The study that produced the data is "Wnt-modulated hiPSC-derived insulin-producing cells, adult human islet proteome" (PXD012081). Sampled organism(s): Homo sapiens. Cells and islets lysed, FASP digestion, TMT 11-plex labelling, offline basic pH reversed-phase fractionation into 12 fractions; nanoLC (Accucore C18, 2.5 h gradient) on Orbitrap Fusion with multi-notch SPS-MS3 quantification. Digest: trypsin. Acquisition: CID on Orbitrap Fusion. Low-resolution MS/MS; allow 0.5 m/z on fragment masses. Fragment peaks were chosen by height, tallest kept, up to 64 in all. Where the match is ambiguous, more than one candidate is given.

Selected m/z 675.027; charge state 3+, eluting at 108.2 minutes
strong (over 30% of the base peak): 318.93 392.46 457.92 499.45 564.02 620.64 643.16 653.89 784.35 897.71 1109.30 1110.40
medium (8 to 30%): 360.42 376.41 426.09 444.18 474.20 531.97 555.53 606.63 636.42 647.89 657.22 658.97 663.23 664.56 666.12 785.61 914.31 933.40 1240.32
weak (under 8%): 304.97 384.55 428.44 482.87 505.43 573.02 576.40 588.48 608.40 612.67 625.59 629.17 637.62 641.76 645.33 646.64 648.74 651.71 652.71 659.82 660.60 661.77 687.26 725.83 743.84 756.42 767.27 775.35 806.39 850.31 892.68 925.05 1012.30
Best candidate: [TMT6plex]-VVAHMM[Oxidation]PDLPNVGLER
Confidence in the match: fairly high, 90%
Runners-up: [TMT6plex]-VVAHM[Oxidation]MPDLPNVGLER, very low, 10%
The fragments leave the site open.
Monoisotopic mass: 2022.0593 Da
Intensity explained: 46%
Backbone bonds with an ion: 10 of 15
From protein: Elongator complex protein 3 (ELP3, Q9H9T3)
Species: Homo sapiens
Precursor neutral mass: 2022.059 Da
Matched peaks (top candidate): b4(2+) 318.93, b2 428.44, b6(2+) 457.92, y4 474.20, b3 499.45, y10(2+) 555.53, b8(2+) 564.02, a4 608.40, b9(2+) 620.64, b4 636.42, b4 M+1 637.62, y6 687.26, b11(2+) 725.83, b12(2+) 775.35, y7 784.35, y8 897.71, b6 914.31, b15(2+) 925.05, y10 1109.30, y10 M+1 1110.40